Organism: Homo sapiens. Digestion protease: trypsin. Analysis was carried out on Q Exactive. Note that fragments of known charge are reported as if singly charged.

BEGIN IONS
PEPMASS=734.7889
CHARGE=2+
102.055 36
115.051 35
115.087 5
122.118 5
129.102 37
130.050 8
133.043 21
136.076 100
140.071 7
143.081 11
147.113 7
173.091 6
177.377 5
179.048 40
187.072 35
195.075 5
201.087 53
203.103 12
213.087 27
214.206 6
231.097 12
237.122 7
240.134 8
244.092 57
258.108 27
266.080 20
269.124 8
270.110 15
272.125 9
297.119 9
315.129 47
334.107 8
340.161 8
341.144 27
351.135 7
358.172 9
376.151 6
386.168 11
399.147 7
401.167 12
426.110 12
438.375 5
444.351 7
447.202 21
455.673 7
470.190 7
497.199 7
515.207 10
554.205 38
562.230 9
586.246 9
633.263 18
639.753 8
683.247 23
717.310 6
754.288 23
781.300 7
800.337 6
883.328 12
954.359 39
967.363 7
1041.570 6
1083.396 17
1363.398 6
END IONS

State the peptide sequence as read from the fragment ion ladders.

The precursor sits at m/z 734.7889 with charge 2+, so the neutral mass is 1467.563 Da.

y series, C-terminal end first, starting from the mass of water plus a proton (19.018):
y1 179.048: +160.030 = C(+57.02)
y2 266.080: +87.032 = S
y3 426.110: +160.030 = C(+57.02)
y4 554.205: +128.095 = K
y5 683.247: +129.042 = E
y6 754.288: +71.041 = A
y7 883.328: +129.040 = E
y8 954.359: +71.031 = A
y9 1083.396: +129.037 = E
From the final y ion to the whole peptide (MH+): 385.17 = an unread stretch

Stepping through the b ions from the N-terminus, beginning from a proton (1.007):
b(n) 115.051: +114.044 = a mass that would fit N, or G + G
b(n) 244.092: +129.041 = E
b(n) 315.129: +71.037 = A
b(n) 386.168: +71.039 = A
b(n) 515.207: +129.039 = E
b(n) 586.246: +71.039 = A

Result: [gap 114.044]EAAEAEAEKC[+57.0215]SC[+57.0215], incomplete where a mass is shown.

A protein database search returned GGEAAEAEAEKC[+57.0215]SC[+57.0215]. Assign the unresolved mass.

Gap 114.044 -> GG (114.043)
Whole peptide: calculated 1467.561 Da, measured 1467.563.

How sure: 99%
Peak labels:
m/z 102.055: imm(E)
m/z 115.051: b_2+
m/z 133.043: imm(C(cam))
m/z 179.048: y_1+
m/z 244.092: b_3+
m/z 258.108: GEA internal
m/z 266.080: y_2+
m/z 272.125: EAA internal
m/z 297.119: b_4-H2O+
m/z 315.129: b_4+
m/z 358.172: a_5+
m/z 386.168: b_5+
m/z 401.167: EAAE internal
m/z 426.110: y_3+
m/z 497.199: b_6-H2O+
m/z 515.207: b_6+
m/z 554.205: y_4+
m/z 586.246: b_7+
m/z 683.247: y_5+
m/z 754.288: y_6+
m/z 883.328: y_7+
m/z 954.359: y_8+
m/z 1083.396: y_9+